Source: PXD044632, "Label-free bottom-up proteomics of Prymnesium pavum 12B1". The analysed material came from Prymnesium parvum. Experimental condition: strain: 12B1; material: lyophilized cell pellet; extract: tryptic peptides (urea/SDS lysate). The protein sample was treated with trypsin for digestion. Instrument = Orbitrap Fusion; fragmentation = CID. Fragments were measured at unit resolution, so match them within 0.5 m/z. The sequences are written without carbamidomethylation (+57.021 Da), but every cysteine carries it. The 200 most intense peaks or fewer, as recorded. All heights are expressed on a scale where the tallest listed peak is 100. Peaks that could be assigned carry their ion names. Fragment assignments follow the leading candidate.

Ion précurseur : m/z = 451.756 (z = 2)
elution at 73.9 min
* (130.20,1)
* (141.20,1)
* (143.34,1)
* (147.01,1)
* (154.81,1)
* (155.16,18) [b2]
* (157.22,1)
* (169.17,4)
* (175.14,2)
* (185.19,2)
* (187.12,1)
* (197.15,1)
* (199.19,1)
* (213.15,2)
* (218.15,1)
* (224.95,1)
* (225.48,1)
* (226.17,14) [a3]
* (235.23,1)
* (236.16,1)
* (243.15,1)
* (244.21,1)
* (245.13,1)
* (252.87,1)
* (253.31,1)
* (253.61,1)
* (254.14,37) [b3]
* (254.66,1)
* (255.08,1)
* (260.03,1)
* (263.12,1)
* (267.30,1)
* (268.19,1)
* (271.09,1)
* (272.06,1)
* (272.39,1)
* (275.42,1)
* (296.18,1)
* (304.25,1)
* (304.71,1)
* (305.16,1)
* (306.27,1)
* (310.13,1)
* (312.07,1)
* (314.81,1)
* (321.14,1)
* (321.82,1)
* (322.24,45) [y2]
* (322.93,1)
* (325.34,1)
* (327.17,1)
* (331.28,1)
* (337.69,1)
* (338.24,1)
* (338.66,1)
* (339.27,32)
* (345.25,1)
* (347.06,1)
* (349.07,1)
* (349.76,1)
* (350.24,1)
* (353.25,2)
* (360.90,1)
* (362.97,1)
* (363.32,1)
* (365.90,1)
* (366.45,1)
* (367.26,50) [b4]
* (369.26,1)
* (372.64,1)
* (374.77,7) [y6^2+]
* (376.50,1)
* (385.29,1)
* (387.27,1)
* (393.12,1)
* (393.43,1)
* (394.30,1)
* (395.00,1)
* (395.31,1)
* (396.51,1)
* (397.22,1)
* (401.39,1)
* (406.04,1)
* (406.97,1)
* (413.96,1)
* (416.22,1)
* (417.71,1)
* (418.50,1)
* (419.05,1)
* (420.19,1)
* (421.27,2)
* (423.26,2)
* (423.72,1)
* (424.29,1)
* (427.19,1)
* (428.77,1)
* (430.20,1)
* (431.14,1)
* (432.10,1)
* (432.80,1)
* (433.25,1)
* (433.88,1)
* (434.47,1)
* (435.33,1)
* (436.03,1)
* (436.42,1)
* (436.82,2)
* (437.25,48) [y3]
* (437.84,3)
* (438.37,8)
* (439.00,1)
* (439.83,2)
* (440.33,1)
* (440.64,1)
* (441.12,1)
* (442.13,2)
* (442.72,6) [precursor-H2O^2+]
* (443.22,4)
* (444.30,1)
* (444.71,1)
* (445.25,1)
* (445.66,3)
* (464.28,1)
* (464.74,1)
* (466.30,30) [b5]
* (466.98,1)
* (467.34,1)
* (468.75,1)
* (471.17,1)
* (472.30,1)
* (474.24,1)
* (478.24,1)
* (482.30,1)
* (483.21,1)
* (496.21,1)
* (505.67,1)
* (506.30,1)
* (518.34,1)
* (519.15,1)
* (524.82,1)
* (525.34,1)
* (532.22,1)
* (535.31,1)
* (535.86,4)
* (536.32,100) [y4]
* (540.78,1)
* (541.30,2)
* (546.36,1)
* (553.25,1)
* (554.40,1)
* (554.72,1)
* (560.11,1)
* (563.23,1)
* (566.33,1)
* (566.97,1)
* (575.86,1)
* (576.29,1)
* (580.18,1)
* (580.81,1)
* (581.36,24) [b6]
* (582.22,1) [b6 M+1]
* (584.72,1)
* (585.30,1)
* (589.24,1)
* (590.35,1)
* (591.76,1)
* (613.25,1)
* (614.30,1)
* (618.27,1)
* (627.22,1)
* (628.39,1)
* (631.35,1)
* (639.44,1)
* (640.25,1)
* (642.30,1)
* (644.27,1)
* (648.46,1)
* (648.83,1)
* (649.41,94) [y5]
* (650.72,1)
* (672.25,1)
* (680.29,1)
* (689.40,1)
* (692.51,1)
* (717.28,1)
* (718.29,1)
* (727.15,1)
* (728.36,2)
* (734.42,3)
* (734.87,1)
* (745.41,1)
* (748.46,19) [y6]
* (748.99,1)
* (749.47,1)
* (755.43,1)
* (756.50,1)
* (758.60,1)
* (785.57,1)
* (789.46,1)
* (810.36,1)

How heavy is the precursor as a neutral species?
With 1.00728 as the proton mass, (m/z − 1.00728) × 2 = 901.497 Da.

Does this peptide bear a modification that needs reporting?
No modification to report.

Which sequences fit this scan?
GPVLVDFR 0.99

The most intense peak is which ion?
m/z 536.32 represents y4, namely the last 4 residues (VDFR), charge 1+.

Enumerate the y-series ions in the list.
y2, y3, y4, y5 and y6.

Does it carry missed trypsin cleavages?
Missed sites: 0.

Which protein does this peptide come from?
Acetolactate synthase (AB1Y20_005076, A0AB34J562), residues 573 to 580.